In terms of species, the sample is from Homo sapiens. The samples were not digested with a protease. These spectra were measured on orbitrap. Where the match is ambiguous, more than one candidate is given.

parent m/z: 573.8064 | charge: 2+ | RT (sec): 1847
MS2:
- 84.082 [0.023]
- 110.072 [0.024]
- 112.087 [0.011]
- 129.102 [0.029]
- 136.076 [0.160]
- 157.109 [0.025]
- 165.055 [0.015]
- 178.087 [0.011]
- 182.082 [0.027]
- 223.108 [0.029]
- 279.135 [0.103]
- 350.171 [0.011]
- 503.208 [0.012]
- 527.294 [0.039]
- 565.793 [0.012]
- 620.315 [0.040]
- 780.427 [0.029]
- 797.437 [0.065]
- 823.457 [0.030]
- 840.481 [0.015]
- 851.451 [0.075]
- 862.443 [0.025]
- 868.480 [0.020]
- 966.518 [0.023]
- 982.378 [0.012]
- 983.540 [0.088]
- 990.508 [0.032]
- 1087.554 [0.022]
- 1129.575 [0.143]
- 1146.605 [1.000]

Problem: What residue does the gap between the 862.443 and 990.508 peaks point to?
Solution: The match is glutamine (Q): gap 128.065, residue mass 128.059.

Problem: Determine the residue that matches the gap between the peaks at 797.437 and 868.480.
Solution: Observed difference: 71.043. Matching residue: alanine (A). Residue mass: 71.037.

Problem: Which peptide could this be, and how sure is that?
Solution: RQLENRAPY
Match probability: 99%
Alternative assignments: none in contention

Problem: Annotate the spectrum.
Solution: 112.087 is immonium R-NH3, 136.076 is immonium Y, 182.082 is y1, 279.135 is y2, 350.171 is y3, 527.294 is b4, 620.315 is y5, 797.437 is b6, 840.481 is a7, 851.451 is b7-NH3, 862.443 is y7, 868.480 is b7, 990.508 is y8, 1146.605 is precursor

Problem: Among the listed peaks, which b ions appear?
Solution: b4, b6 and b7.